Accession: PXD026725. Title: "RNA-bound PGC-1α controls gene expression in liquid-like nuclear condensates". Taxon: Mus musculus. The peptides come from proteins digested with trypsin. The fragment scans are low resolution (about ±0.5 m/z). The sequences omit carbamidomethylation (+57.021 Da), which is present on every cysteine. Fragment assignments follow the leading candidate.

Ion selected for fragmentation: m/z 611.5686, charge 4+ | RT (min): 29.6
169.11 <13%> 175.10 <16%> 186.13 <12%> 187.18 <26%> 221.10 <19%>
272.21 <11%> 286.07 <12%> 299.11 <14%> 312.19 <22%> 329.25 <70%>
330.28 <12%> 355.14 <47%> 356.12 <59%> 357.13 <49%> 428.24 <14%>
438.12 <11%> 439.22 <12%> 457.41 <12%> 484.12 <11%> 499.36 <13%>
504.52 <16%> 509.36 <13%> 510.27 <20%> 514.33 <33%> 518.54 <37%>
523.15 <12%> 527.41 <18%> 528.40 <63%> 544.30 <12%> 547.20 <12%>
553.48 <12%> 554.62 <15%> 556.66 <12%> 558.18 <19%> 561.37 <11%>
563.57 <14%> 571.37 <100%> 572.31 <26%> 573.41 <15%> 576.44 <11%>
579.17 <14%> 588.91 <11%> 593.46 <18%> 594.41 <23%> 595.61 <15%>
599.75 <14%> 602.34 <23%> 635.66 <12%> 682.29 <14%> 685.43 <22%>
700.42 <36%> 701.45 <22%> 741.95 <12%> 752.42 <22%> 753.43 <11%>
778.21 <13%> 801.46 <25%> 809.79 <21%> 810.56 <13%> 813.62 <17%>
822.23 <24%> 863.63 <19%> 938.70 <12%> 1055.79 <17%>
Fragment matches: 571.37 y6, 329.25 y3 or b3, 700.42 y7, 514.33 y5, 572.31 y6 M+1, 801.46 y8, 822.23 b17++, 685.43 b7, 312.19 y3-NH3 or b3-NH3, 701.45 y7 M+1, 863.63 b18-H2O++, 527.41 b5, 175.10 y1, 428.24 b4, 509.36 b5-H2O, 635.66 b13++, 457.41 y4
Proposed peptide: KISVVSATKGVQAGNSDTEGGQPGR - firm
Modified residues: none
Formula: C100H171N33O38
Monoisotopic mass: 2442.2463 Da
Mass error: -0.4 ppm
Intensity explained: 36%
Bond coverage: 10 of 24
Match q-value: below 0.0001
Protein match: Apoptotic chromatin condensation inducer in the nucleus (Acin1, Q9JIX8)
Residues: 823-847
Species: Mus musculus
Observed mass: 2442.245 Da